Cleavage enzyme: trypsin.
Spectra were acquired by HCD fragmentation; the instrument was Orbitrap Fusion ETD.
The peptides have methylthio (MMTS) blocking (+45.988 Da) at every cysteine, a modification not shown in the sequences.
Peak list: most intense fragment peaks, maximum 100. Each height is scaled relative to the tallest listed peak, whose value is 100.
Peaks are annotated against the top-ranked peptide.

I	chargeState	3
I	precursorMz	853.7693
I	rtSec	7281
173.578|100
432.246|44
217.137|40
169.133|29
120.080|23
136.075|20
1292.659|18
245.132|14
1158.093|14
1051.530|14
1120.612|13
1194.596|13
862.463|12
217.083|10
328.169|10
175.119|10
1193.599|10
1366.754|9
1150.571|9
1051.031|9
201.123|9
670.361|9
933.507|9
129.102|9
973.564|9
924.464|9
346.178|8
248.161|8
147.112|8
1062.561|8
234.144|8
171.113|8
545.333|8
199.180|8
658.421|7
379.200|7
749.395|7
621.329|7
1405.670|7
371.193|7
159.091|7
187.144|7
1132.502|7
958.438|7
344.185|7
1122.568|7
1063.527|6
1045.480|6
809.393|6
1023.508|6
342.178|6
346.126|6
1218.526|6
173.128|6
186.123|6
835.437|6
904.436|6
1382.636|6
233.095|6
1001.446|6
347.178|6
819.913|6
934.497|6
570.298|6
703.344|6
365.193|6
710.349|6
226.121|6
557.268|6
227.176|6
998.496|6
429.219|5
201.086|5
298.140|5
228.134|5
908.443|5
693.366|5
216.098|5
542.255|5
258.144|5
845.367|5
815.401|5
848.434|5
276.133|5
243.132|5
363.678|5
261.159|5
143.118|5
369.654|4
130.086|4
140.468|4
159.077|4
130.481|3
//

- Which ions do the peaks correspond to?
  {"y1 +K": 147.112, "y2 +T": 248.161, "y3 +M": 379.200, "y5 +EL": 621.329, "y6 +Q": 749.395, "y7 +I": 862.463, "y8 +A": 933.507, "y9 +E": 1062.561, "y10 +M": 1193.599, "y11 +V": 1292.659, "y18(2+)": 1051.031, "y20(2+) +TL": 1158.093, "b2 +IM": 245.132, "b3 +T": 346.178, "y1-H2O": 129.102, "y1-NH3": 130.086, "y14-H2O(2+)": 819.913, "b3-H2O": 328.169, "b5-H2O": 570.298, "b10-H2O": 1150.571, "a2": 217.137, "internal TLE": 344.185, "internal EES": 346.126, "internal VQH": 365.193, "internal IQE": 371.193, "y18(2+) isotope": 1051.530, "y10 isotope": 1194.596}

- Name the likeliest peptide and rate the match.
  IMTLEESVQHVVMEAIQELMTK 99%

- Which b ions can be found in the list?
  b2 and b3.

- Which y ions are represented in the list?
  y1, y2, y3, y5, y6, y7, y8, y9, y10, y11, y18 and y20.

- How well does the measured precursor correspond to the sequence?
  Calculated m/z: 853.7671; error: +2.6 ppm.

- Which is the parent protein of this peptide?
  Protein Hook homolog 2 (Hook2, Q7TMK6), residues 135 to 156.